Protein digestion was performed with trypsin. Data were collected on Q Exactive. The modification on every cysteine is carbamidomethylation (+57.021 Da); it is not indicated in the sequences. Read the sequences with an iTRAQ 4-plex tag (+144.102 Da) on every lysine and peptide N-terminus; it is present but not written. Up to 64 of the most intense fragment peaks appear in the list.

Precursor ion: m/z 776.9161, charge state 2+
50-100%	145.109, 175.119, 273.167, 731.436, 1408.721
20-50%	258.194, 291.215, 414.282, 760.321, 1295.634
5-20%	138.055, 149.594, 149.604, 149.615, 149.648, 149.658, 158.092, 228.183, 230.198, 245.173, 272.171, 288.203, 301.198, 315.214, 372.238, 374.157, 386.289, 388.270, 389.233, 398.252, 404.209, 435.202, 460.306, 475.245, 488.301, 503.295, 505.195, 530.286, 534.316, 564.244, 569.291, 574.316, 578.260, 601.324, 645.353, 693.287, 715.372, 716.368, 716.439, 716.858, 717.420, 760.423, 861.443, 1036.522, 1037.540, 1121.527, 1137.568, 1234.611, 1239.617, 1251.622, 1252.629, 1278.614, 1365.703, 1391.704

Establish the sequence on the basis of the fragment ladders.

With a charge of 2+, the precursor at m/z 776.9161 amounts to 1551.818 Da as a neutral molecule.

With water plus a proton (19.018) as the starting point, the y ladder from the C-terminus reads:
y1 175.119: +156.101 = R
y3 435.202: +260.083 = a gap that could be E + M
y4 564.244: +129.042 = E
y5 693.287: +129.043 = E
y7 1036.522: +343.235 = a gap that could be A + K(+144.10)
y8 1137.568: +101.046 = T
y10 1295.634: +158.066 = a gap that could be A + S, or G + T
Last y ion to MH+: 257.19 = L/I with the terminal +144.10

For the b series, read from the N-terminus and start from a proton (1.007):
b1 258.194: +257.187 = L/I with the terminal +144.10
b2 315.214: +57.020 = G

The complement of y 1137.568 lies 101.05 from b 315.214: T

From these steps alone: LGTT<343.235>EE<260.083>R. L stands for leucine or isoleucine, which have the same mass.

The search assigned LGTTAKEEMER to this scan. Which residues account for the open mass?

The gap of 343.235 is AK(itraq4), calculated 343.234.
The gap of 260.083 is ME, calculated 260.083.
Calculated mass 1551.817 Da; observed 1551.818 Da.

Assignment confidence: 99%
Marked peaks:
175.12 → y(1)
435.20 → y(3)
564.24 → y(4)
693.29 → y(5)
1036.52 → y(7)
1137.57 → y(8)
569.29 → y(8)++
1295.63 → y(10)
258.19 → b(1)
315.21 → b(2)
158.09 → y(1)-NH3
1278.61 → y(10)-NH3
398.25 → b(3)-H2O
230.20 → a(1)
388.27 → a(3)
145.11 → cleaved tag